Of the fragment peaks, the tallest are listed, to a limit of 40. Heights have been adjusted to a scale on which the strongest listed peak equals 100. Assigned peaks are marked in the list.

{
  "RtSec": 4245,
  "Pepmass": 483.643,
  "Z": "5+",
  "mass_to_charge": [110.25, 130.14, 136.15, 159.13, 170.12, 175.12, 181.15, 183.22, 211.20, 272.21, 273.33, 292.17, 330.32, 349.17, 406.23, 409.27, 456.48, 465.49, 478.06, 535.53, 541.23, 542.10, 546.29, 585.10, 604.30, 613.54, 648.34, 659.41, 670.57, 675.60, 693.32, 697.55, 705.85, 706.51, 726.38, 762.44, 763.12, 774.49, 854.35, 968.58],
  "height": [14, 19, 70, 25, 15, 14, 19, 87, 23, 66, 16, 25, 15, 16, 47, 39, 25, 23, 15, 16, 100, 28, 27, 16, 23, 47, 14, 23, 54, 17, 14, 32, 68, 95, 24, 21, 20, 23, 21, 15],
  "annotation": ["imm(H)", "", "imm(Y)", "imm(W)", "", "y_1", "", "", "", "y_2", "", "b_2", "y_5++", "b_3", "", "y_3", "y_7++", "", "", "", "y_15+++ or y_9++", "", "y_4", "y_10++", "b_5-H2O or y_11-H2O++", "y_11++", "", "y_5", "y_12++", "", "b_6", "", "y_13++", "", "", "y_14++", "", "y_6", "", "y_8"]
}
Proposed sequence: YQGWSATPIANGSLGHDIHHPR
Est. probability: 0.99
Modifications: none; Elemental formula: C107H156N34O31; Theoretical neutral mass: 2413.1676 Da; Share of listed intensity explained: 58%; Bonds covered: 16 of 21; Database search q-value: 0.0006; Precursor neutral mass: 2413.179 Da; Specificity: one end was not made by the enzyme; Stretches of unproven order: Y1-Q2, W4-A6, T7-P8, S13-L14

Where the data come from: Enzyme used for proteolysis: trypsin. Fragmentation was carried out by HCD, with Orbitrap Fusion as the instrument. Fragment masses are of low resolution, good to about 0.5 m/z.